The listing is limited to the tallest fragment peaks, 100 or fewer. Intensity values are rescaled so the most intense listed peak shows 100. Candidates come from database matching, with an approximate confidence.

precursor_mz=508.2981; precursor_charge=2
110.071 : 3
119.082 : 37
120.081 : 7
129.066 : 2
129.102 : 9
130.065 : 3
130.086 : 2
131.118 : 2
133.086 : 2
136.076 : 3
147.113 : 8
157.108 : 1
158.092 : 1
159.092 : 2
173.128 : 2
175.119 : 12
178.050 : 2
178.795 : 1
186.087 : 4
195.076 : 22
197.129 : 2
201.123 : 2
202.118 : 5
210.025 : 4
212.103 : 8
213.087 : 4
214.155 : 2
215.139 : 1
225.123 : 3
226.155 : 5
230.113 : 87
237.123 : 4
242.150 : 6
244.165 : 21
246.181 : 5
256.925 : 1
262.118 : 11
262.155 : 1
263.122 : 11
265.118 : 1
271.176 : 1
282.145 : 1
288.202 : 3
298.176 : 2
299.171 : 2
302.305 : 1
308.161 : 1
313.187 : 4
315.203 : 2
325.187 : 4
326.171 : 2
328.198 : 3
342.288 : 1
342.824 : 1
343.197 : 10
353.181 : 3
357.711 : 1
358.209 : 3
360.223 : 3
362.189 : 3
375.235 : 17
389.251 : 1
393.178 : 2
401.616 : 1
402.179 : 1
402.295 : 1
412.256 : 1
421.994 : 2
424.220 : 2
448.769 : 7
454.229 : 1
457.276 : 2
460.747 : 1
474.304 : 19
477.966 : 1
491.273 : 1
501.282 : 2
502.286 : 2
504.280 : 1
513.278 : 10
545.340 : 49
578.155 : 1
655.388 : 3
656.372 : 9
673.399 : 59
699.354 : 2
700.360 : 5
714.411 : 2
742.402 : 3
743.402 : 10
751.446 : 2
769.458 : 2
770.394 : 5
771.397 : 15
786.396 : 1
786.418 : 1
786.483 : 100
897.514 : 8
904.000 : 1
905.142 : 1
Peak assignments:
175.119,y1 +R
288.202,y2 +L
375.235,y3 +S
474.304,y4 +V
545.340,y5 +A
673.399,y6 +Q
786.483,y7 +L
230.113,b2 +TQ
343.197,b3 +L
157.108,y1-H2O
158.092,y1-NH3
271.176,y2-NH3
358.209,y3-NH3
457.276,y4-NH3
655.388,y6-H2O
656.372,y6-NH3
328.198,y6-H2O²⁺
769.458,y7-NH3
897.514,y8-NH3
448.769,y8-H2O²⁺
212.103,b2-H2O
213.087,b2-NH3
325.187,b3-H2O
326.171,b3-NH3
454.229,b4-NH3
202.118,a2
315.203,a3
173.128,internal-SL-CO
201.123,internal-SL
214.155,internal-QL-CO
242.150,internal-QL
299.171,internal-QAV
313.187,internal-LQA
412.256,internal-LQAV
Interpretation: TQLQAVSLR (prob. 99%)
Modified residues: none
Formula: C43H78N14O14
Theoretical neutral mass: 1014.5822 Da
Matched intensity: 62%
Backbone bonds with an ion: 7 of 8
Species: Phaffia rhodozyma
Measured neutral mass: 1014.582 Da
Order not shown by the fragments: T1-Q2
Probable co-eluting peptide: RGALDWAPK (2+, m/z 507.28): y1 147.113, y2 244.165, y4 501.282, b5 513.278, b6 699.354, b7 770.394

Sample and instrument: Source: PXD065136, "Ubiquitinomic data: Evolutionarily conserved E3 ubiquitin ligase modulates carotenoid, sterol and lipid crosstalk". Sample organism: Phaffia rhodozyma. The sample: strain: CBS 6938; genotype: wild type; material: cells; time: 12 h culture; extract: K-ε-GG ubiquitin remnant peptide enrichment. Proteins were cut into peptides with trypsin. The mass spectrometer used was Q Exactive HF-X, with HCD as the fragmentation method.